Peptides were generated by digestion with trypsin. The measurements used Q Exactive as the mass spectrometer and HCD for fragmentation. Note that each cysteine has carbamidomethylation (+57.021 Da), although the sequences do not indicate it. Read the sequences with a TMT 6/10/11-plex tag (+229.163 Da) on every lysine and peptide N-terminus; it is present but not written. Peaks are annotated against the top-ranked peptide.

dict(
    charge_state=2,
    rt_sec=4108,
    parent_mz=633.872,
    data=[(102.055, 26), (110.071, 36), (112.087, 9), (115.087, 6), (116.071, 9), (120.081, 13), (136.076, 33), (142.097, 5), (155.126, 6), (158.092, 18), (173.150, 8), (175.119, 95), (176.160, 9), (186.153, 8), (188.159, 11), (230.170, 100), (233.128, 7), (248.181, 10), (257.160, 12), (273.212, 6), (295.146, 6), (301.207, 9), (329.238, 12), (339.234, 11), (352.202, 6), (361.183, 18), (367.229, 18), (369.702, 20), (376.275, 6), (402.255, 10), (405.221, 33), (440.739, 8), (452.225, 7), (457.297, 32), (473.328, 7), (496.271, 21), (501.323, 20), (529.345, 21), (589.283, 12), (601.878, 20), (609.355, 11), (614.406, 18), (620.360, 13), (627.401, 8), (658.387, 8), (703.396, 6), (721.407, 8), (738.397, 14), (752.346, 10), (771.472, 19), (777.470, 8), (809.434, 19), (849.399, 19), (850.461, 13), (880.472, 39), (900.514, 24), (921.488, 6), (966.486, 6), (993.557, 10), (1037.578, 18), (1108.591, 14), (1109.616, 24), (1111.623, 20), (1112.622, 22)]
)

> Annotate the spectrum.
102.055 (imm E); 110.071 (imm H); 112.087 (imm R-17); 158.092 (y1-17); 175.119 (y1); 230.170 (tag ion); 257.160 (y2-17); 339.234 (a1); 367.229 (b1); 369.702 (b4^2); 405.221 (b5^2); 440.739 (b6^2); 496.271 (b2); 529.345 (y5); 609.355 (b3); 658.387 (y6); 738.397 (b4); 771.472 (y7); 809.434 (b5); 880.472 (b6); 900.514 (y8); 993.557 (b7)

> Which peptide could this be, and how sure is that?
HEIEAAIVR (0.99)

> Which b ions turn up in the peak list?
b1, b2, b3, b4, b5, b6 and b7.

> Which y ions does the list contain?
y1, y5, y6, y7 and y8.